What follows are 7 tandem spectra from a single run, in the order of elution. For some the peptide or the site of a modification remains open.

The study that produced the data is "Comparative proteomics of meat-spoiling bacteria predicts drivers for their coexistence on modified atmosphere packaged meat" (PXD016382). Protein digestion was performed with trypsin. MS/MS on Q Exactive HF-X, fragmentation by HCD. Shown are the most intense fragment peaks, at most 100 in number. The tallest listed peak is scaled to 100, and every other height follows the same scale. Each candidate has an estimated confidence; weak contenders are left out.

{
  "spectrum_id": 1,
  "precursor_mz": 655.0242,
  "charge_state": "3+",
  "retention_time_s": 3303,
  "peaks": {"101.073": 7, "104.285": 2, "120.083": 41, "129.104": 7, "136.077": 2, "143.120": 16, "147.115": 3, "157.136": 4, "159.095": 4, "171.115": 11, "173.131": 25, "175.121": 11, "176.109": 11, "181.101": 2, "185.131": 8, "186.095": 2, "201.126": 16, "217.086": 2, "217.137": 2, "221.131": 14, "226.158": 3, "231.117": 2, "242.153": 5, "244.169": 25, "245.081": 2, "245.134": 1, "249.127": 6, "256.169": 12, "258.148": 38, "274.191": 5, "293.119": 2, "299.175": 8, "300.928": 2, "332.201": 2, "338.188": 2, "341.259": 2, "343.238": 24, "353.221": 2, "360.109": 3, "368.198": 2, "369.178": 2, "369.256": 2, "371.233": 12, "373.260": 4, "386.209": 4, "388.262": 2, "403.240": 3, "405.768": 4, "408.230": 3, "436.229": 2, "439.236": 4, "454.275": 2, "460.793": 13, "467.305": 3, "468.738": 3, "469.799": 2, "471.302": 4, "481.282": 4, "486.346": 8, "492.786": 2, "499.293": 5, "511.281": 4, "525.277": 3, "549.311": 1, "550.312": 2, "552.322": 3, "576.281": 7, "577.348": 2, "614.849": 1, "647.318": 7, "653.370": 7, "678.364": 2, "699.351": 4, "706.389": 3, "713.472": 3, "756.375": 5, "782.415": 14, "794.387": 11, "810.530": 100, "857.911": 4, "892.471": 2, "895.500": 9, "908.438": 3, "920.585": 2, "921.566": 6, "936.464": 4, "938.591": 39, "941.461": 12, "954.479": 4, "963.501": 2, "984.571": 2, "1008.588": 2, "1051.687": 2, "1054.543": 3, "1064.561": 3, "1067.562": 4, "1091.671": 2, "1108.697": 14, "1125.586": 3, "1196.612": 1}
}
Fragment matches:
136.077: Y immonium
175.121: y1+
338.188: y2+
439.236: y3+
468.738: b10-H2O++
525.277: b11-H2O++
552.322: y4+
653.370: y5+
699.351: b7+
756.375: b8+
782.415: y6+
895.500: y7+
936.464: b10-H2O+
954.479: b10+
1008.588: y8+
1067.562: b11+
Potential peptides: {"DRAIAGDGPTLIETLTYR isolated at M+1": "90%"}

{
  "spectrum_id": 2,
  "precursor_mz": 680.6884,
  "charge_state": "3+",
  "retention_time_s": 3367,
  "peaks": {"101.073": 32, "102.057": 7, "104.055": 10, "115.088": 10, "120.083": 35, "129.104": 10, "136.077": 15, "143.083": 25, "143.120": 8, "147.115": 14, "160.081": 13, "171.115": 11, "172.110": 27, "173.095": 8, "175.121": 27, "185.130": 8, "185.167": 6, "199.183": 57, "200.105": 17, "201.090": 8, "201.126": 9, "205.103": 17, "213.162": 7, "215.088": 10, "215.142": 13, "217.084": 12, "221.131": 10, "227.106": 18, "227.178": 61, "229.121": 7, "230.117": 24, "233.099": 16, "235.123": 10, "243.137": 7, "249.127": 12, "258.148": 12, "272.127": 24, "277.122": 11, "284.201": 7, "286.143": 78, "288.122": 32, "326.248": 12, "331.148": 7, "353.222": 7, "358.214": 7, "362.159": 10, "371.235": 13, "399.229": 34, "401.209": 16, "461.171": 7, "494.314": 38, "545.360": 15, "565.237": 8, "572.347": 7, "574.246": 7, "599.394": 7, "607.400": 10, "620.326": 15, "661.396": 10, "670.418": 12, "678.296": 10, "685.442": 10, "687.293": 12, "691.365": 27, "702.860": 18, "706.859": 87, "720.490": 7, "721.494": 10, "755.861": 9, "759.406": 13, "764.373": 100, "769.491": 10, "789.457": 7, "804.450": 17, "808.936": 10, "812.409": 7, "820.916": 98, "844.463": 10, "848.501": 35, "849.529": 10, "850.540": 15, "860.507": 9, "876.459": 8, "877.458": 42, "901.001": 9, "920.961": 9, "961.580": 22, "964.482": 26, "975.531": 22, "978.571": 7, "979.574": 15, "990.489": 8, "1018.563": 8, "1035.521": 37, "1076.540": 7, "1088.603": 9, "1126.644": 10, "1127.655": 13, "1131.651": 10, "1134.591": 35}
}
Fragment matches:
102.057: E immonium
120.083: F immonium
175.121: y1+
258.148: a3+
286.143: b3+
371.235: a4+
399.229: b4+
545.360: y4+
706.859: y12++
755.861: y13-NH3++
764.373: y13++
812.409: y14-NH3++
820.916: y14++
877.458: y15++
Potential peptides: {"GDILIDGGNTFFEDTIRR isolated at M+1": "90%"}

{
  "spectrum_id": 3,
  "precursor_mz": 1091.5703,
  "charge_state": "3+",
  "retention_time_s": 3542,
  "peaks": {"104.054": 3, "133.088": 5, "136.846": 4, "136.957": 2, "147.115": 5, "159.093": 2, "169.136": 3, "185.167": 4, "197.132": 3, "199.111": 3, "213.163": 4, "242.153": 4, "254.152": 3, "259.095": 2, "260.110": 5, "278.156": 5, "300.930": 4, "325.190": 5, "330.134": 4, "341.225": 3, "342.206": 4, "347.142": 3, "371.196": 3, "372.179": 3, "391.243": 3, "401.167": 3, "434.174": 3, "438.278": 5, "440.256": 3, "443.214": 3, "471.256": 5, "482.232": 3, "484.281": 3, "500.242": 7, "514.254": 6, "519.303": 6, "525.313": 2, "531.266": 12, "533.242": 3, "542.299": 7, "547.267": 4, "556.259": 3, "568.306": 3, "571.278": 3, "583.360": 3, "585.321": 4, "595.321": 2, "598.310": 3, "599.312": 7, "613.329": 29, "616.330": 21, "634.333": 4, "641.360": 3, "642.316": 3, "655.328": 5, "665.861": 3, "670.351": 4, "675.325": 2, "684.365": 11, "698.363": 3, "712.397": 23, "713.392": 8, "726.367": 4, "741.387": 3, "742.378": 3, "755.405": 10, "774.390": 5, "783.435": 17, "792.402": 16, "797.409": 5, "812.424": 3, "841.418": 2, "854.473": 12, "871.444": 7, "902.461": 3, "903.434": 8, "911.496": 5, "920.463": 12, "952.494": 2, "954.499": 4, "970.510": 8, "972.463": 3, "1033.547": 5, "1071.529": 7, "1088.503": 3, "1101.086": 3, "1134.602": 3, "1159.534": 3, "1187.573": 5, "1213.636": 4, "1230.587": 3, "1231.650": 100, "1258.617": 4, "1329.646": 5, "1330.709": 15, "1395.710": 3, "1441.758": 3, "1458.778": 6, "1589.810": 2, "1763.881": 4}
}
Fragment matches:
104.054: M immonium
147.115: y1+
169.136: internal-PV-CO
185.167: a2+
197.132: internal-PV
199.111: internal-PT
213.163: b2+
242.153: internal-IQ
254.152: internal-PVG
259.095: internal-EE
260.110: internal-MQ
278.156: y2+
325.190: internal-QVP
330.134: internal-EEA
341.225: internal-VGAI
342.206: b3+
347.142: internal-SMQ
371.196: internal-EAAV
372.179: internal-IEE
391.243: y3+
434.174: internal-SSMQ
438.278: internal-PVGAI
440.256: internal-PTIQ
471.256: b4+
519.303: y4+
525.313: internal-PVGAIS
595.321: b6-H2O+
613.329: b6+
616.330: y11++
634.333: y5+
665.861: y12++
712.397: b7+
774.390: y7-H2O+
783.435: b8+
792.402: y7+
854.473: b9+
903.434: y8-NH3+
911.496: b10+
920.463: y8+
1033.547: y9+
1071.529: b11+
1101.086: y21++
1134.602: y10+
1213.636: y11-H2O+
1231.650: y11+
1330.709: y12+
1395.710: b15+
1441.758: y13-NH3+
1458.778: y13+
1589.810: y14+
1763.881: y16+
Potential peptides: {"VIEEAAVAAGC(+57.02)PVGAISSMQVPTIQGTDQLMK isolated at M+1": "99%"}

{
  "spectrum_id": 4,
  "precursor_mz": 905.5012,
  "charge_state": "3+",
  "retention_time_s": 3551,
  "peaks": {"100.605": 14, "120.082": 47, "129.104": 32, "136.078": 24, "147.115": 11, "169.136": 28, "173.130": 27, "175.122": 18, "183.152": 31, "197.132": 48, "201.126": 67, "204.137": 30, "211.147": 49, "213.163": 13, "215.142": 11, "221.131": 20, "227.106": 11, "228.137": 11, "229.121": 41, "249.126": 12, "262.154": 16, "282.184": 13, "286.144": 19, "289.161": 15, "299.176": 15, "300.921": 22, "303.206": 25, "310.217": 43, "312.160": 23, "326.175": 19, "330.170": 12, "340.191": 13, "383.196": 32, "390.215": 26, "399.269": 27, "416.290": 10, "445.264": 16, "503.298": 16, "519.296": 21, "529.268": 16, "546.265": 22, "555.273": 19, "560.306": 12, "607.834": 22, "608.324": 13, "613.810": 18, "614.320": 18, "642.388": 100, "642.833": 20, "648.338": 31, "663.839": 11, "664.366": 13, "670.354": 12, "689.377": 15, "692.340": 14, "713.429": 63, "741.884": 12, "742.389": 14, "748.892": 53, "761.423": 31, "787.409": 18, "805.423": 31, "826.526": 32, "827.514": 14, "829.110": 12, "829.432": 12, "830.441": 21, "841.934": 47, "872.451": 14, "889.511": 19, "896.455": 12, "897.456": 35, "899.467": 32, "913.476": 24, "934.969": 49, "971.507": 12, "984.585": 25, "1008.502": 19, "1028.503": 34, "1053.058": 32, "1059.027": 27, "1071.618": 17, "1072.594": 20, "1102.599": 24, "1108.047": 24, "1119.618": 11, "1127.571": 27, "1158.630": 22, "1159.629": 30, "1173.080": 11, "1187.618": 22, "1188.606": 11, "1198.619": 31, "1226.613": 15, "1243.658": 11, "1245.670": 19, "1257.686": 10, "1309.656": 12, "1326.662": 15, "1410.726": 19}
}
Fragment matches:
129.104: y1-H2O+
136.078: Y immonium
147.115: y1+
197.132: b2-H2O+
204.137: y2+
215.142: b2+
282.184: internal-PLA
286.144: internal-AVD
299.176: internal-QGI
303.206: y3+
312.160: internal-VDP
326.175: b3-H2O+
340.191: internal-PEI
383.196: internal-PAVD
399.269: y4-NH3+
416.290: y4+
529.268: b5+
642.388: y6+
713.429: y7+
787.409: b7-H2O+
805.423: b7+
984.585: y10+
1071.618: y11+
1072.594: b10+
1187.618: b11+
1245.670: y13+
Potential peptides: {"LTEQGIYPAVDPLASSSSALAPEIVGK isolated at M+1": "99%"}

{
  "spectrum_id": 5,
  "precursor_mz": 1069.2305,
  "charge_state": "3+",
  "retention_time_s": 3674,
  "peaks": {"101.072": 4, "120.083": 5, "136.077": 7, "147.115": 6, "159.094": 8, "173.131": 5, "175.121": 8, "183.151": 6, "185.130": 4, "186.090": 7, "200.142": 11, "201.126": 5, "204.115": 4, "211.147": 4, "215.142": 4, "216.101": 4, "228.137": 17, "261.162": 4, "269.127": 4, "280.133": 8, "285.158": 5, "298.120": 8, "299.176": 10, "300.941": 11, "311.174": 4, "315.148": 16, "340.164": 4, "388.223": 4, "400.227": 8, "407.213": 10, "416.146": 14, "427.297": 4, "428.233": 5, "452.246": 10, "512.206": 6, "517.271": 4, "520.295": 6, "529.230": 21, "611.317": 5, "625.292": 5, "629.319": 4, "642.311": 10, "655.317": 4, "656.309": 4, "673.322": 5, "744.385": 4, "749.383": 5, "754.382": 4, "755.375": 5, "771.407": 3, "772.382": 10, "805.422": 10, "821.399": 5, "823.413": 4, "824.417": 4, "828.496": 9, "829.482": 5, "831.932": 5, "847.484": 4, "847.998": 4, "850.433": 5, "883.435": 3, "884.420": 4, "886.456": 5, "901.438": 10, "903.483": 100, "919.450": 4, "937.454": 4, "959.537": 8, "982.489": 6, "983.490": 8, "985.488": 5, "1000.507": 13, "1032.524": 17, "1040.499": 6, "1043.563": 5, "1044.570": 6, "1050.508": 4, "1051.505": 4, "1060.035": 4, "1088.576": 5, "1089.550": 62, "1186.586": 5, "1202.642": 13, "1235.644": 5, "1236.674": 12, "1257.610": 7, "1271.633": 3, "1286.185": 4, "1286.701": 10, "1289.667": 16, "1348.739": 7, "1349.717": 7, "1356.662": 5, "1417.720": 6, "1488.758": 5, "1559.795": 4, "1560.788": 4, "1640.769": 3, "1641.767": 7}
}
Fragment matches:
101.072: Q immonium
175.121: y1+
200.142: a2+
228.137: b2+
299.176: b3+
400.227: b4+
407.213: y3+
520.295: y4+
655.317: b7-H2O+
656.309: b7-NH3+
673.322: b7+
744.385: y14-NH3++
754.382: b8-H2O+
755.375: b8-NH3+
772.382: b8+
883.435: b9-H2O+
884.420: b9-NH3+
886.456: y17-H2O++
901.438: b9+
982.489: b10-H2O+
983.490: b10-NH3+
1000.507: b10+
1040.499: b11-NH3+
1186.586: b12+
1257.610: b13+
1356.662: b14+
Potential peptides: {"NLATGSEVEVGEAVGTIAAQSIGEP(+15.99)GTQLTMR isolated at M+3": "70%", "NLATGSEVEVGEAVGTIAAQSIGEPGTQLTM(+15.99)R isolated at M+3": "20%"}
The peaks do not settle the modification site.

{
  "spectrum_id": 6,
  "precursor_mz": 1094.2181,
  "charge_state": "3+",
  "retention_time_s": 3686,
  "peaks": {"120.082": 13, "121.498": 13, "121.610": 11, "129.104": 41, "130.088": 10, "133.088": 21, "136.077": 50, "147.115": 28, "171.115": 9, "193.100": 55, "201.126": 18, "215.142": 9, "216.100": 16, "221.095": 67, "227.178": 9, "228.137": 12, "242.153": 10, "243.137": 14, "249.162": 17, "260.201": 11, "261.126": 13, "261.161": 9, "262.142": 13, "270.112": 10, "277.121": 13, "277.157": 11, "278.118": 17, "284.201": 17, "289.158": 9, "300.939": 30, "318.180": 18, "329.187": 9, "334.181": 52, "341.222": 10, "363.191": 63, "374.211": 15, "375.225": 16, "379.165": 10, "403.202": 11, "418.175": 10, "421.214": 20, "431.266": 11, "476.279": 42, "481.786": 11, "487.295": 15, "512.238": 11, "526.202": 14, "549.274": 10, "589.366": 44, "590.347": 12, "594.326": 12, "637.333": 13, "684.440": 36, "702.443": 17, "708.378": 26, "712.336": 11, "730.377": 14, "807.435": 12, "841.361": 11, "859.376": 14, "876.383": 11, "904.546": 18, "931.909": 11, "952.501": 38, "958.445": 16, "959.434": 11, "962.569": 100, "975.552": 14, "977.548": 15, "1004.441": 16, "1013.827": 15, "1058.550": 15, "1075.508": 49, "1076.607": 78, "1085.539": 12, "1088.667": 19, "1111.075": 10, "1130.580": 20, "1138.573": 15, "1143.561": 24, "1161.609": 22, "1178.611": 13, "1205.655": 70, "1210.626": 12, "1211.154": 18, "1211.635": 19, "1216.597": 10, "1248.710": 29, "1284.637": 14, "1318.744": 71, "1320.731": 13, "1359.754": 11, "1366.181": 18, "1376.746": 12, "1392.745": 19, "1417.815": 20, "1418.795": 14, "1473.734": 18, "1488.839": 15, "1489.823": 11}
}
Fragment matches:
129.104: y1-H2O+
130.088: y1-NH3+
136.077: Y immonium
147.115: y1+
171.115: internal-AV
193.100: a2+
201.126: internal-LS
215.142: internal-IT
216.100: internal-SQ
221.095: b2+
227.178: internal-IL
243.137: internal-LE
249.162: internal-YL-CO
261.126: internal-PY
262.142: y2+
277.157: internal-YL
284.201: internal-AVL
329.187: internal-LSQ
334.181: b3+
363.191: y3+
374.211: internal-PYI
379.165: internal-SQY
403.202: b4-H2O+
421.214: b4+
476.279: y4+
481.786: y8++
487.295: internal-PYIL
526.202: internal-SQYM(+15.99)
549.274: b5+
589.366: y5+
594.326: y10-H2O++
684.440: y6-H2O+
702.443: y6+
712.336: b6+
841.361: b7-H2O+
859.376: b7+
931.909: b16++
958.445: b8+
962.569: y8+
1076.607: y9+
1111.075: y19++
1161.609: y20++
1205.655: y10+
1284.637: y22++
1318.744: y11+
1366.181: y23++
1417.815: y12+
1473.734: y25++
1488.839: y13+
Potential peptides: {"GYLSQYM(+15.99)VTDNDKMEAVLENPYILITDK isolated at M+1": "99%"}

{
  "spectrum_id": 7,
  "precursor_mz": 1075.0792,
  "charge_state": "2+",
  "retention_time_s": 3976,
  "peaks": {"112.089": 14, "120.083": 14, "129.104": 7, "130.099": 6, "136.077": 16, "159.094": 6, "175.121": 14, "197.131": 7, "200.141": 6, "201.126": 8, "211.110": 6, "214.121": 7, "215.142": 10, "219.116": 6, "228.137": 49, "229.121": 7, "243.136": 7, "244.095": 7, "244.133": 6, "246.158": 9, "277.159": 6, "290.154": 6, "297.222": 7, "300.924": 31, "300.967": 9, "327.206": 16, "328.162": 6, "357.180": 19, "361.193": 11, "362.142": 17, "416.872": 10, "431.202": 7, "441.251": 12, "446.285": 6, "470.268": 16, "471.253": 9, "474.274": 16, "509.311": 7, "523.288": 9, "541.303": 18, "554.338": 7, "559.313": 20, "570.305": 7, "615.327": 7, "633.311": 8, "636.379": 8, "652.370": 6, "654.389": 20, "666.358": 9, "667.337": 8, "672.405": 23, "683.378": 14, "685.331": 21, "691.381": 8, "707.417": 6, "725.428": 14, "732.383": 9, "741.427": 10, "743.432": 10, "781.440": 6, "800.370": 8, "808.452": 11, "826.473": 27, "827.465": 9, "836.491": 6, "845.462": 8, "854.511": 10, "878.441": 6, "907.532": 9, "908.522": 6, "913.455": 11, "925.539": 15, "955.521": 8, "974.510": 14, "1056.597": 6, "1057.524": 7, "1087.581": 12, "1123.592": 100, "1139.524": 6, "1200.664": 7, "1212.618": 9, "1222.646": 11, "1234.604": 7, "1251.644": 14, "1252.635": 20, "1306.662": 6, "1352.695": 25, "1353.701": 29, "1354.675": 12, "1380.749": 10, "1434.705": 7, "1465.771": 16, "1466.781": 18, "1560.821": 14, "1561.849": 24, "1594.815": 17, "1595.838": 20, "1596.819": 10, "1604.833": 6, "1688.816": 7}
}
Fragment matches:
112.089: R-NH3 immonium
120.083: F immonium
136.077: Y immonium
175.121: y1+
200.141: a2+
211.110: b2-NH3+
228.137: b2+
246.158: y2+
327.206: b3+
328.162: internal-NVN
357.180: internal-NLE
441.251: b4+
470.268: internal-NLEL
554.338: b5+
666.358: b6-NH3+
667.337: y5-H2O+
683.378: b6+
685.331: y5+
800.370: y6+
845.462: y14-H2O++
913.455: y7+
1123.592: y9+
1234.604: y10-NH3+
1251.644: y10+
1352.695: y11+
1353.701: y11+ isotope
1465.771: y12+
1466.781: y12+ isotope
1594.815: y13+
Potential peptides: {"INVNLELTQPLLDFYEAR isolated at M+1": "55%", "INVNLELTQ(+0.98)PLLDFYEAR": "35%"}
Either deamidation, or the instrument picked a heavier isotope.